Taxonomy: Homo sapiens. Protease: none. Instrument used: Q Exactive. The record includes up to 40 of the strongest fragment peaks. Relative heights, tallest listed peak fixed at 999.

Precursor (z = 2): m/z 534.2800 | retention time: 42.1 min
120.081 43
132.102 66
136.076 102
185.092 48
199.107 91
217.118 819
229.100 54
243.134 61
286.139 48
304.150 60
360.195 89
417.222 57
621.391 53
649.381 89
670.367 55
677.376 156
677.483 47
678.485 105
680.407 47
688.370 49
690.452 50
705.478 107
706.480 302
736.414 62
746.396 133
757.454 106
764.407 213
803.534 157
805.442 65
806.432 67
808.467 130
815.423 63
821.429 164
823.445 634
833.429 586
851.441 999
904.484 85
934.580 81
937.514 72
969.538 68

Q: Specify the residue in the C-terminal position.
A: Threonine, written T.

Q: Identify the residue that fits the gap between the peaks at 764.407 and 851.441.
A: Taking the difference yields 87.034, in agreement with serine (S), residue mass 87.032.

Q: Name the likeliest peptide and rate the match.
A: YPRFLSSPT (99%)

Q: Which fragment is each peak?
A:
b7	851.441
y2	217.118
a7	823.445
b7-H2O	833.429
b6	764.407
b5	677.376
b6-H2O	746.396
imm(Y)	136.076
y2-H2O	199.107
a5	649.381
y8	904.484
a6	736.414
y3	304.150
b3	417.222
int. SP	185.092
y3-H2O	286.139
imm(F)	120.081

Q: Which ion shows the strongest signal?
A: That's b7 at m/z 851.441, in other words the first 7 residues (YPRFLSS), charge 1+.

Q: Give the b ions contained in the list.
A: b3, b5, b6 and b7.

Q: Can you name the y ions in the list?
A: y2, y3 and y8.

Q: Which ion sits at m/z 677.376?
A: Identity of m/z 677.376: b5 - the first 5 residues (YPRFL), charge 1+.